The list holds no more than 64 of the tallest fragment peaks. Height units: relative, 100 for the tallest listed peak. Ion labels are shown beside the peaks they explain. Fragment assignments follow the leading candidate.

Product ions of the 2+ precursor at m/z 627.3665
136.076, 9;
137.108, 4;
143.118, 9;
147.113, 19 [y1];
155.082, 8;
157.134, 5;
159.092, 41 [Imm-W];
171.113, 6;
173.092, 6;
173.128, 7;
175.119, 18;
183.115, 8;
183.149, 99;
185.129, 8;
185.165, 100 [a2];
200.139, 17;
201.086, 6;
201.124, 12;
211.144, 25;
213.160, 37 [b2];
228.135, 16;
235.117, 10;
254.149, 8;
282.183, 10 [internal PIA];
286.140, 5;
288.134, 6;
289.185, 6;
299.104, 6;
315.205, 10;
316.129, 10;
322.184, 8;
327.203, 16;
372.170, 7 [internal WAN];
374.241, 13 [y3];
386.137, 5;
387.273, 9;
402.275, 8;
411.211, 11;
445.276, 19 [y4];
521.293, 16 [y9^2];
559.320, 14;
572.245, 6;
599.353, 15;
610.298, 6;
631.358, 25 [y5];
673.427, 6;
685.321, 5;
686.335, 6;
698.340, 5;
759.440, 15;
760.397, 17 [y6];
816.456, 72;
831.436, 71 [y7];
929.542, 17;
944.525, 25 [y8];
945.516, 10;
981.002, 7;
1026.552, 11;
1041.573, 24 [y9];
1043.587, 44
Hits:
1. VLPIAEWANLK - confident
Theoretical neutral mass: 1252.7180 Da; Intensity explained: 41%; Protein's organism: Cupriavidus metallidurans; Measured neutral mass: 1252.718 Da; Order not shown by the fragments: V1-L2, N9-L10

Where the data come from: The specimen is from Cupriavidus metallidurans CH34. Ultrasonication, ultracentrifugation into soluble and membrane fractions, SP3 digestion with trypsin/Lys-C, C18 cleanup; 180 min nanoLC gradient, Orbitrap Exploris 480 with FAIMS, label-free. Enzyme: trypsin. Fragment spectra were generated by HCD and measured on Orbitrap Exploris 480.